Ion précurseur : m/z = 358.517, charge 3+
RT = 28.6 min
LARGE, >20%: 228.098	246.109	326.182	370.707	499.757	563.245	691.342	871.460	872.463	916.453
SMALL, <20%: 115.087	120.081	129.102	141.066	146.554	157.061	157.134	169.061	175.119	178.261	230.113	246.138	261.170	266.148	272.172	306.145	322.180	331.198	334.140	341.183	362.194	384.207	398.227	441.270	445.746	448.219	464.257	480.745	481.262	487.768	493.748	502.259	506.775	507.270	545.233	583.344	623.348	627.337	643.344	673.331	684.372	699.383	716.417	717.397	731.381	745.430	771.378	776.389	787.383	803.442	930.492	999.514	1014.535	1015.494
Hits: {"EGFPDKQPR": "99%"}
Chemical formula: C47H72N14O15 | Monoisotopic mass: 1072.5302 Da | Explained intensity: 31% | Cleavages seen: 7 of 8 | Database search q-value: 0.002 | Protein match: Protein S100-A4 (S100A4, P26447) | Measured neutral mass: 1072.529 Da
Peak assignments: 120.081: imm(F), 169.061: b2-H2O, 175.119: y1, 272.172: y2, 306.145: a3, 322.180: y5++, 334.140: b3, 341.183: int(PDK), 362.194: y6-NH3++, 370.707: y6++, 448.219: c4, 563.245: c5, 627.337: z5, 691.342: c6, 871.460: z7, 872.463: z7+H, 916.453: c8

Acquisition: The sample was prepared from Homo sapiens. The peptides under study were measured in the absence of a protease digestion step. The peptide ions were fragmented by EThcD.